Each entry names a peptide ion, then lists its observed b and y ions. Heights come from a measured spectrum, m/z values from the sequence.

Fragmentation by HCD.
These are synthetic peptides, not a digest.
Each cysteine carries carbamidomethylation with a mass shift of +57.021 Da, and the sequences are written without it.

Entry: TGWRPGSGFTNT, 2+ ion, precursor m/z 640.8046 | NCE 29
120.066, 13 <y(1)>
159.076, 12 <b(2)>
234.108, 46 <y(2)>
335.156, 13 <y(3)>
345.156, 10 <b(3)>
400.196, 8 <b(8)++>
473.730, 22 <b(9)++>
501.257, 99 <b(4)>
524.254, 26 <b(10)++>
561.770, 3 <y(10)++>
581.275, 18 <b(11)++>
655.331, 8 <b(6)>
742.363, 17 <b(7)>
780.352, 32 <y(8)>
799.385, 38 <b(8)>
936.453, 16 <y(9)>
946.453, 100 <b(9)>
1047.501, 96 <b(10)>
1122.533, 6 <y(10)>
1161.544, 12 <b(11)>

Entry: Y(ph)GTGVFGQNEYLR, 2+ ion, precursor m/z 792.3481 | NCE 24
175.119, 11 <y(1)>
288.203, 7 <y(2)>
301.058, 3 <b(2)>
402.106, 14 <b(3)>
451.266, 9 <y(3)>
459.128, 8 <b(4)>
513.754, 5 <y(8)++>
558.196, 32 <b(5)>
563.288, 2 <y(9)++>
580.309, 6 <y(4)>
591.799, 5 <y(10)++>
642.323, 13 <y(11)++>
670.833, 4 <y(12)++>
694.352, 15 <y(5)>
705.264, 15 <b(6)>
762.286, 3 <b(7)>
822.410, 8 <y(6)>
879.432, 61 <y(7)>
890.344, 4 <b(8)>
1004.387, 2 <b(9)>
1026.500, 100 <y(8)>
1125.569, 9 <y(9)>
1133.430, 3 <b(10)>
1182.590, 16 <y(10)>
1296.493, 2 <b(11)>
1409.577, 2 <b(12)>

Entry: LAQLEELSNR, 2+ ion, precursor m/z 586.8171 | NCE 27
175.119, 5 <y(1)>
185.128, 33 <b(2)>
289.162, 10 <y(2)>
313.187, 84 <b(3)>
374.185, 2 <y(6)++>
376.194, 50 <y(3)>
426.271, 15 <b(4)>
430.727, 2 <y(7)++>
489.278, 37 <y(4)>
494.757, 40 <y(8)++>
530.275, 9 <y(9)++>
555.314, 7 <b(5)>
618.321, 57 <y(5)>
684.356, 6 <b(6)>
747.363, 100 <y(6)>
797.440, 3 <b(7)>
860.447, 87 <y(7)>
988.506, 26 <y(8)>
1059.543, 12 <y(9)>

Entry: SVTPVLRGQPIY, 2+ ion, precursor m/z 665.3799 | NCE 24
182.081, 11 <y(1)>
187.108, 59 <b(2)>
288.155, 60 <b(3)>
295.165, 2 <y(2)>
392.218, 72 <y(3)>
469.775, 10 <b(9)++>
473.279, 2 <y(8)++>
484.277, 2 <b(5)>
518.301, 32 <b(10)++>
521.806, 100 <y(9)++>
572.330, 76 <y(10)++>
574.843, 27 <b(11)++>
577.298, 1 <y(5)>
597.361, 2 <b(6)>
733.399, 7 <y(6)>
753.462, 7 <b(7)>
810.483, 1 <b(8)>
846.483, 9 <y(7)>
938.542, 59 <b(9)>
945.552, 5 <y(8)>
1042.604, 81 <y(9)>
1143.652, 19 <y(10)>
1148.679, 5 <b(11)>